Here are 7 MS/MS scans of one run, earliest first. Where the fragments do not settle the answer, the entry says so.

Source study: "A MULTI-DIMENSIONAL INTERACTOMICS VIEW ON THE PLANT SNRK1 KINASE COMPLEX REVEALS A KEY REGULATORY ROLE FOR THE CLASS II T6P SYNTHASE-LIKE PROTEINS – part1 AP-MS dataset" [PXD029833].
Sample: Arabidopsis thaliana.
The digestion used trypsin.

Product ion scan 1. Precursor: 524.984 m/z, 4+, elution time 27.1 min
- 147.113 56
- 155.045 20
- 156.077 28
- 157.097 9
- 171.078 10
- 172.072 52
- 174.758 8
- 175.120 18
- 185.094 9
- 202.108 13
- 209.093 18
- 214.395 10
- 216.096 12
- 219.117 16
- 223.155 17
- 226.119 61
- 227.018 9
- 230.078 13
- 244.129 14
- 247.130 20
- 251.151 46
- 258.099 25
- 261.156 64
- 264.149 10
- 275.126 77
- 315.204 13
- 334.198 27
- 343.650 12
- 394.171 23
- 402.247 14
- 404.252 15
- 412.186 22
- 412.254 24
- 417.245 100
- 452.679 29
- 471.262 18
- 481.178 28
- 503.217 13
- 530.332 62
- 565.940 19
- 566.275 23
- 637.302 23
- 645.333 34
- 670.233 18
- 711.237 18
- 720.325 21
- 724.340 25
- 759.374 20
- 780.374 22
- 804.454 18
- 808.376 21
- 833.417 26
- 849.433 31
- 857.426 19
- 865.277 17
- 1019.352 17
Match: GNDNHN(deam)NDHHHHHLGVNK [possible, 45%]; else GNDNHNN(deam)DHHHHHLGVNK [unlikely, 35%]; else GNDN(deam)HNNDHHHHHLGVNK [unlikely, 20%]
The fragments leave the site open.
Assignments (best match):
- 147.113: y1 +K
- 261.156: y2 +N
- 417.245: y4 +GV
- 530.332: y5 +L
- 334.198: y6²⁺ +H
- 804.454: y7 +H
- 471.262: y8²⁺ +H
- 780.374: y13²⁺
- 566.275: y14³⁺ +H
- 172.072: b2 +GN
- 1019.352: b9
- 244.129: y2-NH3
- 155.045: b2-NH3
- 865.277: b8-NH3
- 412.186: internal-HHH
- 481.178: internal-NDNH

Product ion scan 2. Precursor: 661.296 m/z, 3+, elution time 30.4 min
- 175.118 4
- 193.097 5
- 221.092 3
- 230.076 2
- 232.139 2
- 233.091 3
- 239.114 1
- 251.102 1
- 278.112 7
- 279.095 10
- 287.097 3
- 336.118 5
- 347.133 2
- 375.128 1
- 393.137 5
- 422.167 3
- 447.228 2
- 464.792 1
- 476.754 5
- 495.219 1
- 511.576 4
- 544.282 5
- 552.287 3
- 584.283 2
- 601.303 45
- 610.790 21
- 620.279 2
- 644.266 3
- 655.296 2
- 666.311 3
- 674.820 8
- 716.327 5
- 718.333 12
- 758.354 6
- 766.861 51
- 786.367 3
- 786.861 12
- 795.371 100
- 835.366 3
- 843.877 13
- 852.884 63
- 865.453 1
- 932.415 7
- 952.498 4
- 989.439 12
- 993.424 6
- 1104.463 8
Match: GGYDGPSQGR(me)GGYDGPSQGR [probable, 85%]
Mods: methylation on R10; Elemental formula: C81H120N28O31; Monoisotopic mass: 1980.8674 Da; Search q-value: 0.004; Order not fixed by the main ion series: G1-Y3, G9-R10, G11-Y13, S17-Q18
Assignments:
- 175.118: y1 +R
- 232.139: y2 +G
- 447.228: y4 +SQ
- 544.282: y5 +P
- 601.303: y6 +G
- 716.327: y7 +D
- 610.790: y12²⁺
- 674.820: y13²⁺ +Q
- 718.333: y14²⁺ +S
- 766.861: y15²⁺ +P
- 795.371: y16²⁺ +G
- 852.884: y17²⁺ +D
- 278.112: b3 +GGY
- 393.137: b4 +D
- 989.439: b10
- 495.219: b10²⁺
- 666.311: y13-NH3²⁺
- 758.354: y15-NH3²⁺
- 786.367: y16-H2O²⁺
- 786.861: y16-NH3²⁺
- 843.877: y17-H2O²⁺
- 375.128: b4-H2O
- 655.296: p-H2O³⁺
- 193.097: internal-GY-CO
- 221.092: internal-GY
- 251.102: internal-YD-CO
- 279.095: internal-YD
- 336.118: internal-GYD

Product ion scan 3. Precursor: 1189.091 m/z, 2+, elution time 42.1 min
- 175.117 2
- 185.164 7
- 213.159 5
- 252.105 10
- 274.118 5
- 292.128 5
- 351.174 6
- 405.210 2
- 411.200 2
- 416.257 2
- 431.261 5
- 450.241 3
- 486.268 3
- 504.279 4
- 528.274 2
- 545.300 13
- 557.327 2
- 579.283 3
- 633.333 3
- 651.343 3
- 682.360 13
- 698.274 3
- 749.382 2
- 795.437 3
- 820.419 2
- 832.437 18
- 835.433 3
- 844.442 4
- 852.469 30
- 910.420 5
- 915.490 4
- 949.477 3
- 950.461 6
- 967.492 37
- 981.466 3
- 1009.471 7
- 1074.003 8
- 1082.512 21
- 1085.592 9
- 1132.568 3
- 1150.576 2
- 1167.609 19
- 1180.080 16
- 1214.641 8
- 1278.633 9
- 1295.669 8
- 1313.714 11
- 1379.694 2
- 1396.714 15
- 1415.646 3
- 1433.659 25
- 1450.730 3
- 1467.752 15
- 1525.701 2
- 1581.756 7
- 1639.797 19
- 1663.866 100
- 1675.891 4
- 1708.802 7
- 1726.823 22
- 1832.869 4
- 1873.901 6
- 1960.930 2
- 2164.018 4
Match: LVFGSFSGDATQSLN(deam)GLHNGNLK [confident, 99%]
Mods: deamidation on N15; Elemental formula: C104H161N29O35; Monoisotopic mass: 2376.1710 Da; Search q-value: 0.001; Order not fixed by the main ion series: L1-V2, G8-D9, S13-L14, G20-K23
Assignments:
- 431.261: y4
- 545.300: y5 +N
- 682.360: y6 +H
- 795.437: y7 +L
- 852.469: y8 +G
- 967.492: y9 +N(deam)
- 1167.609: y11 +SL
- 1295.669: y12 +Q
- 1396.714: y13 +T
- 1467.752: y14 +A
- 1639.797: y16 +GD
- 1726.823: y17 +S
- 1873.901: y18 +F
- 1960.930: y19 +S
- 1009.471: y20²⁺ +G
- 213.159: b2 +LV
- 504.279: b5 +FGS
- 651.343: b6 +F
- 910.420: b9 +SGD
- 981.466: b10 +A
- 1082.512: b11 +T
- 1525.701: b15
- 1832.869: b18 +GLH
- 528.274: y5-NH3
- 835.433: y8-NH3
- 950.461: y9-NH3
- 1150.576: y11-NH3
- 1278.633: y12-NH3
- 1379.694: y13-NH3
- 1450.730: y14-NH3
- 1708.802: y17-H2O
- 1074.003: y21-H2O²⁺
- 486.268: b5-H2O
- 633.333: b6-H2O
- 185.164: a2
- 1180.080: p-H2O²⁺
- 274.118: internal-FGS-H2O
- 292.128: internal-FGS

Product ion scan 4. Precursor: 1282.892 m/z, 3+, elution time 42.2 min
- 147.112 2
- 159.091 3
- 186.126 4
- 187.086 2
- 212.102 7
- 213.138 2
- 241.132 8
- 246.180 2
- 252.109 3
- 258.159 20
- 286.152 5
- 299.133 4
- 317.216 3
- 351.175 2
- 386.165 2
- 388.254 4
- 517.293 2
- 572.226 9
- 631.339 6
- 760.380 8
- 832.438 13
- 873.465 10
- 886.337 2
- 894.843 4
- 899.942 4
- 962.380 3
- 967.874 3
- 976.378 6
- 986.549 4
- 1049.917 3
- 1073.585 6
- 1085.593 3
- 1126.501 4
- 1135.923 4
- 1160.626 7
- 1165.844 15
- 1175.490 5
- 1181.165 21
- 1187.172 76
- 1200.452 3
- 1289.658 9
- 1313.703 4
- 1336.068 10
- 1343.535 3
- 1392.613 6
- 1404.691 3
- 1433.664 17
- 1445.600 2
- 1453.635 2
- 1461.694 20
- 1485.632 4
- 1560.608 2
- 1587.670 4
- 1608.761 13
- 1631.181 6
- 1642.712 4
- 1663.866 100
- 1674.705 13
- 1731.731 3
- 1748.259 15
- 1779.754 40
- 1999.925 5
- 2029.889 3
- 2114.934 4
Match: WVPNSSADGM(ox)LSNSMHDNNYFGDESSIIENEAAVK selected as M+2 [possible, 55%]; else WVPN(deam)SSADGM(ox)LSNSMHDNNYFGDESSIIENEAAVK selected as M+1 [possible, 40%]
The extra dalton could be deamidation or an isotope peak.
Assignments (best match):
- 147.112: y1 +K
- 246.180: y2 +V
- 317.216: y3 +A
- 388.254: y4 +A
- 517.293: y5 +E
- 631.339: y6 +N
- 760.380: y7 +E
- 873.465: y8 +I
- 986.549: y9 +I
- 1073.585: y10 +S
- 1160.626: y11 +S
- 1289.658: y12 +E
- 1404.691: y13 +D
- 1461.694: y14 +G
- 1608.761: y15 +F
- 1999.925: y18 +NNY
- 2114.934: y19 +D
- 1126.501: y20²⁺ +H
- 1336.068: y24²⁺
- 1392.613: y25²⁺ +L
- 1587.670: y29²⁺
- 1631.181: y30²⁺ +S
- 1674.705: y31²⁺ +S
- 1731.731: y32²⁺ +N
- 1187.172: y33³⁺ +P
- 286.152: b2 +WV
- 1485.632: y27-H2O²⁺
- 1642.712: y31-CH4SO²⁺
- 1445.600: b14-NH3
- 258.159: a2
- 299.133: internal-PNS
- 386.165: internal-PNSS
- 572.226: internal-PNSSAD
- 159.091: immonium W

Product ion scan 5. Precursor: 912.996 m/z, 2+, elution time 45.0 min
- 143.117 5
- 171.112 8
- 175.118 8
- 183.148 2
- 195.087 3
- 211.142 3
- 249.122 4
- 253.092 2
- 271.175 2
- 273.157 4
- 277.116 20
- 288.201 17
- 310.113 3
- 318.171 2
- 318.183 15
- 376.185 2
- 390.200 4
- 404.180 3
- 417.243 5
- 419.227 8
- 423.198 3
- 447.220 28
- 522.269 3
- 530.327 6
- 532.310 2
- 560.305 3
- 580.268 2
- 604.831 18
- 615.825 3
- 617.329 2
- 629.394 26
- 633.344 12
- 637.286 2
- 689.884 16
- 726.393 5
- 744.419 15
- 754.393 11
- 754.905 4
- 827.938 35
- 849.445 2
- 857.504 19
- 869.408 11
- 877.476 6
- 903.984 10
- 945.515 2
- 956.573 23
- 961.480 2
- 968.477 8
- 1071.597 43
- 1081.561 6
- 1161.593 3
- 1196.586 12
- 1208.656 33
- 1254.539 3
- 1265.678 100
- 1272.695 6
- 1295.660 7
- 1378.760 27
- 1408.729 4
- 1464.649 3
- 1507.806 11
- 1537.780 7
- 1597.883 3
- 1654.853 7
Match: AVFEIGHDVIDVLELR [confident, 99%]
Mods: none; Elemental formula: C83H133N21O25; Monoisotopic mass: 1823.9781 Da; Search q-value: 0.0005; Order not fixed by the main ion series: none
Assignments:
- 175.118: y1 +R
- 288.201: y2 +L
- 417.243: y3 +E
- 530.327: y4 +L
- 629.394: y5 +V
- 744.419: y6 +D
- 857.504: y7 +I
- 956.573: y8 +V
- 1071.597: y9 +D
- 1208.656: y10 +H
- 604.831: y10²⁺
- 1265.678: y11 +G
- 633.344: y11²⁺
- 1378.760: y12 +I
- 689.884: y12²⁺
- 1507.806: y13 +E
- 827.938: y14²⁺ +F
- 877.476: y15²⁺ +V
- 171.112: b2 +AV
- 447.220: b4 +FE
- 560.305: b5 +I
- 617.329: b6 +G
- 869.408: b8 +HD
- 968.477: b9 +V
- 1081.561: b10 +I
- 1196.586: b11 +D
- 1295.660: b12 +V
- 1408.729: b13 +L
- 1537.780: b14 +E
- 271.175: y2-NH3
- 143.117: a2
- 419.227: a4
- 532.310: a5
- 903.984: p-H2O²⁺
- 195.087: internal-GH
- 249.122: internal-FE-CO
- 253.092: internal-HD
- 277.116: internal-FE
- 310.113: internal-GHD
- 376.185: internal-VFE
- 390.200: internal-FEI
- 423.198: internal-IGHD

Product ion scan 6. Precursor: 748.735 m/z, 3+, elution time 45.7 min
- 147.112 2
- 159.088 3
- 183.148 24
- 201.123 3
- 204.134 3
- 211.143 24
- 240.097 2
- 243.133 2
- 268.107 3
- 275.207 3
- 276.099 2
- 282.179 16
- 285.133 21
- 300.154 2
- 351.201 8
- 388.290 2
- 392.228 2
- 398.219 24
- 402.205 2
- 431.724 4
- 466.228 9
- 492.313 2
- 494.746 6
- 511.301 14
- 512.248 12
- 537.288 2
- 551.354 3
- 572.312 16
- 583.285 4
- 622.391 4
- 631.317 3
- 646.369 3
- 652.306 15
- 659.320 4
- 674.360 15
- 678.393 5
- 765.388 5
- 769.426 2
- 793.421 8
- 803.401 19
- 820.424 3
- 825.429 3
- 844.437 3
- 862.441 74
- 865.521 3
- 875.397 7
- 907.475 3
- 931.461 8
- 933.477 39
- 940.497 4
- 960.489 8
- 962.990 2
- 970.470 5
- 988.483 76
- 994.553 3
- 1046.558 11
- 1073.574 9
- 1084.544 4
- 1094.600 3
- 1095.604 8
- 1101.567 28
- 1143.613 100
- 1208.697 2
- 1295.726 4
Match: FHILYEQGIPLAPLWDFGK [confident, 99%]
Mods: none; Elemental formula: C111H158N24O26; Monoisotopic mass: 2243.1779 Da; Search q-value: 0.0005; Order not fixed by the main ion series: F1-H2
Assignments:
- 147.112: y1 +K
- 204.134: y2 +G
- 351.201: y3 +F
- 466.228: y4 +D
- 652.306: y5 +W
- 765.388: y6 +L
- 862.441: y7 +P
- 431.724: y7²⁺
- 933.477: y8 +A
- 1046.558: y9 +L
- 1143.613: y10 +P
- 572.312: y10²⁺
- 285.133: b2 +FH
- 398.219: b3 +I
- 511.301: b4 +L
- 674.360: b5 +Y
- 803.401: b6 +E
- 402.205: b6²⁺
- 931.461: b7 +Q
- 988.483: b8 +G
- 494.746: b8²⁺
- 1101.567: b9 +I
- 844.437: y7-H2O
- 970.470: b8-H2O
- 1084.544: b9-NH3
- 646.369: a5
- 960.489: a8
- 1073.574: a9
- 183.148: internal-IP-CO
- 211.143: internal-IP
- 282.179: internal-PLA
- 492.313: internal-PLAPL
- 512.248: internal-PLWD
- 659.320: internal-PLWDF
- 678.393: internal-PLAPLW

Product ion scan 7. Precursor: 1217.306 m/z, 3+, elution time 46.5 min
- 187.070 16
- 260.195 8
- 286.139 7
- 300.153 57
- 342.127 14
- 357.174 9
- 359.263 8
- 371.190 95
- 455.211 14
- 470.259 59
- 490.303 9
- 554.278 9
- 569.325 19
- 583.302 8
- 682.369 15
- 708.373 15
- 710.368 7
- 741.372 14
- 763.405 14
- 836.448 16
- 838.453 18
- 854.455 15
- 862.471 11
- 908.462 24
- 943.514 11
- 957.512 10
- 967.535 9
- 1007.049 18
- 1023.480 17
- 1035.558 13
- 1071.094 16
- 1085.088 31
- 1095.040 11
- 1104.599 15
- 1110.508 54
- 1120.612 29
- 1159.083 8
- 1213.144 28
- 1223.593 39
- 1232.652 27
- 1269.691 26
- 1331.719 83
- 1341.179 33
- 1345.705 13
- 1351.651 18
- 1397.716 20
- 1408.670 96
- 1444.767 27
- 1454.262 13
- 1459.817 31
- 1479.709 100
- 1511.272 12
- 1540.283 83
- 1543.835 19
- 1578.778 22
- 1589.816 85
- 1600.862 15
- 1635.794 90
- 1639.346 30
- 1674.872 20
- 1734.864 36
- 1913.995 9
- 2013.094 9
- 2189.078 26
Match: DALAVVGDIIHQVKPDEIVGVAGQLSDAESMMVLK selected as M+2 [confident, 99%]
Mods: none; Elemental formula: C159H267N41O52S2; Monoisotopic mass: 3646.8950 Da; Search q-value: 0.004; Order not fixed by the main ion series: D1-A2, G7-D8, P15-D16, E17-I18, D27-E29, S30-M31, L34-K35
Assignments:
- 260.195: y2 +LK
- 359.263: y3 +V
- 490.303: y4 +M
- 708.373: y6 +SM
- 1023.480: y9 +DAE
- 1110.508: y10 +S
- 1223.593: y11 +L
- 1351.651: y12 +Q
- 1408.670: y13 +G
- 1479.709: y14 +A
- 1578.778: y15 +V
- 1635.794: y16 +G
- 1734.864: y17 +V
- 2189.078: y21
- 1095.040: y21²⁺
- 1159.083: y22²⁺ +K
- 1341.179: y25²⁺ +HQV
- 1397.716: y26²⁺ +I
- 1454.262: y27²⁺ +I
- 1540.283: y29²⁺ +GD
- 1589.816: y30²⁺ +V
- 1639.346: y31²⁺ +V
- 1674.872: y32²⁺ +A
- 187.070: b2 +DA
- 300.153: b3 +L
- 371.190: b4 +A
- 470.259: b5 +V
- 569.325: b6 +V
- 741.372: b8 +GD
- 854.455: b9 +I
- 967.535: b10 +I
- 1104.599: b11 +H
- 1232.652: b12 +Q
- 1331.719: b13 +V
- 1459.817: b14 +K
- 836.448: b16²⁺ +PD
- 957.512: b18²⁺ +EI
- 2013.094: b19 +V
- 1007.049: b19²⁺
- 1035.558: b20²⁺ +G
- 1085.088: b21²⁺ +V
- 1120.612: b22²⁺ +A
- 1213.144: b24²⁺ +GQ
- 1269.691: b25²⁺ +L
- 286.139: internal-GDI
- 342.127: internal-PDE
- 455.211: internal-PDEI
- 554.278: internal-PDEIV